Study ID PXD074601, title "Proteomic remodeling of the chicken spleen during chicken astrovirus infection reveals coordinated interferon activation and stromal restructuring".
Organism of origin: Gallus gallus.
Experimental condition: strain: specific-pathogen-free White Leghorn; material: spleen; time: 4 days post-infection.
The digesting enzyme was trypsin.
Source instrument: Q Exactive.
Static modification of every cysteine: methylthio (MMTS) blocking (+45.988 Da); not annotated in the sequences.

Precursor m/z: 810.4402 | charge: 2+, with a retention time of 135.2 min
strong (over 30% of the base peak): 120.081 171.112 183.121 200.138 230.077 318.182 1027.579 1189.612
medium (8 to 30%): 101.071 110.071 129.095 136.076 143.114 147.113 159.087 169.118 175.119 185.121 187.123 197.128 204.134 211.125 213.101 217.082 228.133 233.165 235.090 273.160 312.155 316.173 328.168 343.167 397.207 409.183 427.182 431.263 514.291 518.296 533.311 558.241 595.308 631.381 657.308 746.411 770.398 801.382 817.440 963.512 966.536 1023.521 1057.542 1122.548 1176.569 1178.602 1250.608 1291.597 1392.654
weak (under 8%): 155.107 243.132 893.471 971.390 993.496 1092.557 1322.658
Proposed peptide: AVFIPETTEVLSWK
Confidence: high, 99%
Modified residues: none
Monoisotopic mass: 1618.8607 Da
Precursor mass error: +3.2 ppm
Matched intensity: 33%
Backbone bonds with an ion: 7 of 13
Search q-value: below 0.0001
Neutral mass: 1618.866 Da
Residues the ladder does not order: A1-V2, T7-V10, L11-W13
Labelled peaks:
147.113 y1
533.311 y4
963.512 y8
1092.557 y9
1189.612 y10
595.308 y10^2
171.112 b2
318.182 b3
431.263 b4
558.241 internal PETTE
657.308 internal PETTEV
120.081 Imm-F
Likely co-fragmented peptide: QVTDCPLADLSNIGK (2+), giving y2 204.134, b2 228.133, y5 518.296, y6 631.381, y8 817.440, y10 1027.579, y11 1176.569, y12 1291.597, y13 1392.654